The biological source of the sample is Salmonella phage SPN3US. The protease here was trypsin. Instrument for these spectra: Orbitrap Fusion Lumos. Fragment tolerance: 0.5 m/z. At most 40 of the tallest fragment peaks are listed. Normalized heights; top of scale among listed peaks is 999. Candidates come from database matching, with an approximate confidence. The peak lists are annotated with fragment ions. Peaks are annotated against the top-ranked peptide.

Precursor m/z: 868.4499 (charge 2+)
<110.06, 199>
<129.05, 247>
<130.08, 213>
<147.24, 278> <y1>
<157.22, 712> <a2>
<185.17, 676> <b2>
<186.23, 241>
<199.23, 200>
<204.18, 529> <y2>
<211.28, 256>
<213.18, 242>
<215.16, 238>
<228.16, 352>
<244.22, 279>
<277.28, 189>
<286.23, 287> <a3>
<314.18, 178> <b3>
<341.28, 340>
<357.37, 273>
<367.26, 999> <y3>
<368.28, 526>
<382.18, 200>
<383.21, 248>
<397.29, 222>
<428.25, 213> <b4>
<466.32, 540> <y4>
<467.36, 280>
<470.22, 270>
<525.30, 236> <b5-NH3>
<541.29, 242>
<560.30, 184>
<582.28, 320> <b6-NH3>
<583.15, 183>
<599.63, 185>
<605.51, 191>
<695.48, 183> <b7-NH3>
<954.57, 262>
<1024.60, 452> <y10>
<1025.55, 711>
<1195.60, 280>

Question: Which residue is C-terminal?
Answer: Lysine, written K.

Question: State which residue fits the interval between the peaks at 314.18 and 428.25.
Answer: The step is 114.07; asparagine (N) has residue mass 114.04 and matches it.

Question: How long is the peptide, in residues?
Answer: It has 17 residues.

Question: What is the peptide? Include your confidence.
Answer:
- ALENNGIASDATLVYGK (prob. 0.99)

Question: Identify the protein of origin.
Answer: Uncharacterized protein (SPN3US_0170, G5DER3), residues 426 to 442.